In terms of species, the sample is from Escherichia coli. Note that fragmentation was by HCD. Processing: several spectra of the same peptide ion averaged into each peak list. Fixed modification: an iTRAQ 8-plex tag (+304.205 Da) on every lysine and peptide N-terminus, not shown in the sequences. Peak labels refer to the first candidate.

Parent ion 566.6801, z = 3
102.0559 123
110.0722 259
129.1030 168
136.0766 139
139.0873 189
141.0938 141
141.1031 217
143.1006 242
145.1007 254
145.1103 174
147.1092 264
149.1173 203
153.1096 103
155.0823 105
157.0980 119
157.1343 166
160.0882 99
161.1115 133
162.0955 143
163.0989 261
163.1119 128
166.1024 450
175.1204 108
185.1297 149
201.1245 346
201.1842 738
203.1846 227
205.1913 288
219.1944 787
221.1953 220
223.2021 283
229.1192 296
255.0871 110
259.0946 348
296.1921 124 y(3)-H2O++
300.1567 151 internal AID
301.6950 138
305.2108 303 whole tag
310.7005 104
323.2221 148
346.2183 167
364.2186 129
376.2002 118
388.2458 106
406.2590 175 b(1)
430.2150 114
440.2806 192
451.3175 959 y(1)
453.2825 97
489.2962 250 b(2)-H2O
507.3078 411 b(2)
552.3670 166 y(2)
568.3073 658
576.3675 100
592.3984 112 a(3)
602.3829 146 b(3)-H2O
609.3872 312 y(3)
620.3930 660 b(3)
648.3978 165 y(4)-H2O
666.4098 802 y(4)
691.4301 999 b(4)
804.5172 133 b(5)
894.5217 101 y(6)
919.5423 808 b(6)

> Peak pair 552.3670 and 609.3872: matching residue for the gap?
It works out to 57.0202, which fits glycine (G) (residue mass 57.0215).

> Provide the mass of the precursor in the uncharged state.
1697.018 Da = 3 × (m/z − 1.00728).

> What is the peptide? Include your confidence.
TTLAIDIGGTK 99%

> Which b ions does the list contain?
b1, b2, b3, b4, b5 and b6.